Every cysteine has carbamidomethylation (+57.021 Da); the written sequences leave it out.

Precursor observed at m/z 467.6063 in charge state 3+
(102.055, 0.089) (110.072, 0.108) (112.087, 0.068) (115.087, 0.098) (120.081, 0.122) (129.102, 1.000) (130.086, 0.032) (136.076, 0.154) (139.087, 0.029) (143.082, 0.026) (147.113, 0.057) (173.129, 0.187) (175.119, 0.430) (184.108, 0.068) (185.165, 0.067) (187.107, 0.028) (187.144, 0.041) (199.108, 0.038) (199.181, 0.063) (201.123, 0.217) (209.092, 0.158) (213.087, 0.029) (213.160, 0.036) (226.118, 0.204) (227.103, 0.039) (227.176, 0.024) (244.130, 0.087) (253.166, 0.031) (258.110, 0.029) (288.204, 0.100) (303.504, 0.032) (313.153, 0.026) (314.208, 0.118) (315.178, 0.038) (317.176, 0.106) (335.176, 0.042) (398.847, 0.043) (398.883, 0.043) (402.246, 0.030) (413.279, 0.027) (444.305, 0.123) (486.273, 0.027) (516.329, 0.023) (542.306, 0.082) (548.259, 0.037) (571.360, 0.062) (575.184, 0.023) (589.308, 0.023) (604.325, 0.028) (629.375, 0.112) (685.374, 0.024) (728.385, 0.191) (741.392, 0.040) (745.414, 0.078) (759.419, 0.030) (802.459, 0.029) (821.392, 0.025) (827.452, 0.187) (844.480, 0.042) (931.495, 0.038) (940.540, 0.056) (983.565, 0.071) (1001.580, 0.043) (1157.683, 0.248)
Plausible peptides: {"DKSLIVWDLRR": "98%"}
Chemical formula: C63H105N19O17
Monoisotopic mass: 1399.7936 Da
Error: +2.5 ppm
Intensity explained: 35%
Backbone bonds with an ion: 5 of 10
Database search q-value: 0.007
Order not shown by the fragments: D1-K2, S3-I5, W7-D8, L9-R10
Matched peaks: 112.087 = imm R-NH3 | 175.119 = y1 | 226.118 = b2-H2O | 227.103 = b2-NH3 | 244.130 = b2 | 313.153 = b3-H2O | 314.208 = int(SLI) | 413.279 = int(SLIV) | 444.305 = y3 | 542.306 = y4-NH3 | 728.385 = y5-NH3 | 745.414 = y5 | 827.452 = y6-NH3 | 844.480 = y6 | 940.540 = y7-NH3 | 1157.683 = y9

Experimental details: Sample organism: Schistosoma mansoni. Sample conditions: material: esophageal fragment; time: adult, 45 days after mouse infection. Digested with trypsin.